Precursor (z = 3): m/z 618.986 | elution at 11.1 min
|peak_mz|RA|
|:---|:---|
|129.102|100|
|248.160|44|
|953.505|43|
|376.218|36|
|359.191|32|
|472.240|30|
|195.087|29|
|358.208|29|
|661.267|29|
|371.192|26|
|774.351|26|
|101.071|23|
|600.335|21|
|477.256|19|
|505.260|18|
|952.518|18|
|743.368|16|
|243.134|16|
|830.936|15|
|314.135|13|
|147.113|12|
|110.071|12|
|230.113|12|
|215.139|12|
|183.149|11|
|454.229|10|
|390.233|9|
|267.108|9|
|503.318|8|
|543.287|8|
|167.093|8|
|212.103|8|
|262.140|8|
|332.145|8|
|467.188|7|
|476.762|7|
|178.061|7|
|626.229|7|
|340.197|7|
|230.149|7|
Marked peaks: y1 = 147.113, y2 = 248.160, y5 = 543.287, y7 = 743.368, y9 = 953.505, y9++ = 477.256, y15++ = 830.936, b2 = 195.087, b3 = 332.145, b6 = 661.267, b7 = 774.351, y1-H2O = 129.102, y2-H2O = 230.149, b3-H2O = 314.135, a2 = 167.093, internal HEAE = 467.188, imm. H = 110.071
Interpretation: GHHEAEIKPLAQ[+0.9840]SHATK (tentative, 50%); or GHHEAELKPLAQ[+0.9840]SHATK (tentative, 50%)
Leucine and isoleucine cannot be told apart here.

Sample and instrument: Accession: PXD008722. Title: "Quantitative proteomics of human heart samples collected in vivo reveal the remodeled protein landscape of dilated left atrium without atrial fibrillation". Organism(s): Homo sapiens. Experimental condition: material: right atrium biopsy; clinical group: mitral valve regurgitation; fraction: 12. Protease: trypsin. Instrument: Q Exactive; fragmentation: HCD.